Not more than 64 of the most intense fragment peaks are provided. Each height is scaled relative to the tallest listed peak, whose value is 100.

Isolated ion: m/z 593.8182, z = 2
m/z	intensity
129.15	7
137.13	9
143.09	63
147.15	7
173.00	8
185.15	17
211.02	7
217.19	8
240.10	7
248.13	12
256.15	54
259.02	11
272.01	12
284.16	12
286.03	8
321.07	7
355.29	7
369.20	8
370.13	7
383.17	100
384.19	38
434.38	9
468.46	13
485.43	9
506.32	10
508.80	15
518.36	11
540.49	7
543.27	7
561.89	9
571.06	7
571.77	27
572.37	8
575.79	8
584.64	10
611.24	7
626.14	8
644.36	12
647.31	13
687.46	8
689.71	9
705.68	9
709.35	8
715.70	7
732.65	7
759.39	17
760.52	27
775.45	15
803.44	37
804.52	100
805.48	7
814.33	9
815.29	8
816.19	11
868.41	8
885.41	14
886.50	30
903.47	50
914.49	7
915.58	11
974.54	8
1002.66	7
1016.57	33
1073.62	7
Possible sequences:
#1 [Carbamidomethyl]-LLQQEEEIK | 0.70
Measured neutral mass: 1185.622 Da
Interpreted peaks:
a1	143.09
a2	256.15
y7	903.47
y8	1016.57
y8(2+)	508.80
y6	775.45
y7-H2O	885.41
y5	647.31
b2	284.16
y4	518.36
y1-H2O	129.15
y1	147.15
b4	540.49

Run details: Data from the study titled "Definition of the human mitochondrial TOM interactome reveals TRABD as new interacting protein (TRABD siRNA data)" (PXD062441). Sampled organism(s): Homo sapiens. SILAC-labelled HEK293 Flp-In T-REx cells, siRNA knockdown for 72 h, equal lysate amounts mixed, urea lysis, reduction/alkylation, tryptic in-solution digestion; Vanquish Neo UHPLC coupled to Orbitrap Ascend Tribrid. Conditions of this sample: strain: HEK293 Flp-In T-REx; material: whole cell lysate; medium: SILAC DMEM high glucose with 10% dialyzed FBS; time: 72 h after siRNA transfection; silac mix: TRABD siRNA versus non-targeting siRNA. Proteins were proteolysed with trypsin. Data were collected with HCD fragmentation on Orbitrap Ascend. Fragment masses are of low resolution, good to about 0.5 m/z.